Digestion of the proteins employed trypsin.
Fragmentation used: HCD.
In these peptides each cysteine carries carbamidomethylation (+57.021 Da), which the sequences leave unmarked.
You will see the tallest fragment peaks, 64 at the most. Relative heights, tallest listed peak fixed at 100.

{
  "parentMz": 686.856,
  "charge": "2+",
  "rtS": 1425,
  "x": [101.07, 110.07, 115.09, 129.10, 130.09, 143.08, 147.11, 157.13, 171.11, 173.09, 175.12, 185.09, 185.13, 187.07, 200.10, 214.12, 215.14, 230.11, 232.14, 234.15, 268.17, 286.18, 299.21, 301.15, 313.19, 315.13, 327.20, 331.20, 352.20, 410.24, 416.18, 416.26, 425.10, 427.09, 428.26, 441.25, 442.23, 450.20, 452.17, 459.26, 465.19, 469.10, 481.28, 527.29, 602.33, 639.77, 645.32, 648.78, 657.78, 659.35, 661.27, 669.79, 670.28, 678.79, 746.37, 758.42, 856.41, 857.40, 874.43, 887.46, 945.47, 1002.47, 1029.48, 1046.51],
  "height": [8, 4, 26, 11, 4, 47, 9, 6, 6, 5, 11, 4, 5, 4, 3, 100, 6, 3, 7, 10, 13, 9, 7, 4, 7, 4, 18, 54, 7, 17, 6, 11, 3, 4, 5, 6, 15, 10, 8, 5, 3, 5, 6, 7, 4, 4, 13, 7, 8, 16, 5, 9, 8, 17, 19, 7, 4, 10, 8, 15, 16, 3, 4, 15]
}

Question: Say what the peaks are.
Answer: 147.11 (y1 +K); 234.15 (y2 +S); 331.20 (y3 +P); 645.32 (y6 +GEQ); 746.37 (y7 +T); 874.43 (y8 +Q); 945.47 (y9 +A); 1046.51 (y10 +T); 143.08 (b1 +[Carbamyl]-V); 214.12 (b2 +A); 327.20 (b3 +L); 428.26 (b4 +T); 129.10 (y1-H2O); 130.09 (y1-NH3); 313.19 (y3-H2O); 441.25 (y4-H2O); 442.23 (y4-NH3); 857.40 (y8-NH3); 1029.48 (y10-NH3); 410.24 (b4-H2O); 481.28 (b5-H2O); 115.09 (a1); 299.21 (a3); 157.13 (int. AL-CO); 173.09 (int. TA); 185.09 (int. PS); 185.13 (int. AL); 187.07 (int. GE); 200.10 (int. AQ); 215.14 (int. LT); 230.11 (int. QT); 268.17 (int. ALT-H2O); 286.18 (int. ALT); 301.15 (int. TAQ); 315.13 (int. GEQ); 416.18 (int. QTGE); 101.07 (immonium Q)

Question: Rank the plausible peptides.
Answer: [Carbamyl]-VALTAQTGEQPSK [confident]